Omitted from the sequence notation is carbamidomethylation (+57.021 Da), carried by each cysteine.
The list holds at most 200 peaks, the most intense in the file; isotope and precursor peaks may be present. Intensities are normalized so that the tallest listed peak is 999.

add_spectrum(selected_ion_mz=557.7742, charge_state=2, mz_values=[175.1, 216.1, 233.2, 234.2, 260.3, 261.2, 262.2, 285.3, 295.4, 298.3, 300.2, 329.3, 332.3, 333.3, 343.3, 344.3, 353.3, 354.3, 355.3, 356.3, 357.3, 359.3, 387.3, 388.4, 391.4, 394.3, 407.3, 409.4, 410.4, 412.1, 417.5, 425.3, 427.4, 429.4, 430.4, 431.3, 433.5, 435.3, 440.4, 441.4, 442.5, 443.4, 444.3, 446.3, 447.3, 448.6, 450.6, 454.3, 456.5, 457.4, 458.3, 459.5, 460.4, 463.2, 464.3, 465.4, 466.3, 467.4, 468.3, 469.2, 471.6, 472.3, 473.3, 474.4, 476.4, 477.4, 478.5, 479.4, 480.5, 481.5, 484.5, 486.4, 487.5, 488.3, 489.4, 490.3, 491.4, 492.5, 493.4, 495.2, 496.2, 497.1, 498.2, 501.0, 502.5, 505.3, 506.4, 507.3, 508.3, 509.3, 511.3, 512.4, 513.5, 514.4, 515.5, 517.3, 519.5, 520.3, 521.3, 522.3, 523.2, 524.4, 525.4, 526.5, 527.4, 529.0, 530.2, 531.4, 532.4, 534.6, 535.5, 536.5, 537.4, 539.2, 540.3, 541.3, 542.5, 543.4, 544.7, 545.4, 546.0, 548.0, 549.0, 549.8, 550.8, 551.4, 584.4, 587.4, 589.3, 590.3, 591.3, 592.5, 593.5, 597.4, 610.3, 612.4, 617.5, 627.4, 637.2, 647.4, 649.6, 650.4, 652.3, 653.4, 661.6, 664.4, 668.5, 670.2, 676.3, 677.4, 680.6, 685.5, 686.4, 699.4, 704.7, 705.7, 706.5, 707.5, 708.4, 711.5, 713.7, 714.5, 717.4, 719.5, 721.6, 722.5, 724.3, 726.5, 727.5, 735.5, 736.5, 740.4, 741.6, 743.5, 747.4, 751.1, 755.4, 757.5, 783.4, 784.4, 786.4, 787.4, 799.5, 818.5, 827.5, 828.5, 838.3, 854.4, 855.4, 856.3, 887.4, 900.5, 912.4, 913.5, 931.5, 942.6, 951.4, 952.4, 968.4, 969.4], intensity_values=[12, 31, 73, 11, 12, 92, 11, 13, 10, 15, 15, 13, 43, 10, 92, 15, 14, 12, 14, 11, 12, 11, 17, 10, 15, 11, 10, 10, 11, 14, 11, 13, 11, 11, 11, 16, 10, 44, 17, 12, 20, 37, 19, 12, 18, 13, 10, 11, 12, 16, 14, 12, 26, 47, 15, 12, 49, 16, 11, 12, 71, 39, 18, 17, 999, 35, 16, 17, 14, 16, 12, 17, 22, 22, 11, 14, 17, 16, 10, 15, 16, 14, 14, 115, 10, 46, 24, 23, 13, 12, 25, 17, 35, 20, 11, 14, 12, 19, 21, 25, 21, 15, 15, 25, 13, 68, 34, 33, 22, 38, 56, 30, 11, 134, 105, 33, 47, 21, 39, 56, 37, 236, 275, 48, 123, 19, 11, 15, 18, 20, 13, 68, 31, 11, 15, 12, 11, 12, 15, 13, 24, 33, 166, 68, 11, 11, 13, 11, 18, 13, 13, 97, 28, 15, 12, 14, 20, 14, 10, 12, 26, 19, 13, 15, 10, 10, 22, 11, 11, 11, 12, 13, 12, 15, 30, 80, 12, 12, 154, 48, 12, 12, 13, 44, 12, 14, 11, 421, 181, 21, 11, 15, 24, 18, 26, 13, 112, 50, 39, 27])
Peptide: YPAMFNMIK (99%)
Formula: C52H79N11O12S2; Calculated monoisotopic mass: 1113.5351 Da; Precursor mass error: -1.1 ppm; Bond coverage: 8 of 8; Observed mass: 1113.534 Da; Residues the ladder does not order: none
Interpreted peaks: y8^2 at 476.4, y7 at 854.4, precursor-H2O^2 at 549.0, b7 at 855.4, y5 at 652.3, y6 at 783.4, y8 or b8-NH3 at 951.4, b2 at 261.2, a2 at 233.2, y5 M+1 at 653.4, y6 M+1 at 784.4, b4 at 463.2, y4 at 505.3, b3 at 332.3, b8 at 968.4, b8 M+1 at 969.4, y4-NH3 at 488.3, b6 at 724.3, b7 M+1 at 856.3, b4 M+1 at 464.3

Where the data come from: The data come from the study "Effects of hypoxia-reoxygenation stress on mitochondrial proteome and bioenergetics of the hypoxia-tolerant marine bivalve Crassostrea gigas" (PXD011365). Source species: Magallana gigas. Experimental condition: material: gill mitochondria; extract: phosphoprotein-enriched mitochondrial proteins. Enzyme used for proteolysis: trypsin. Fragment m/z values are accurate only to about 0.5.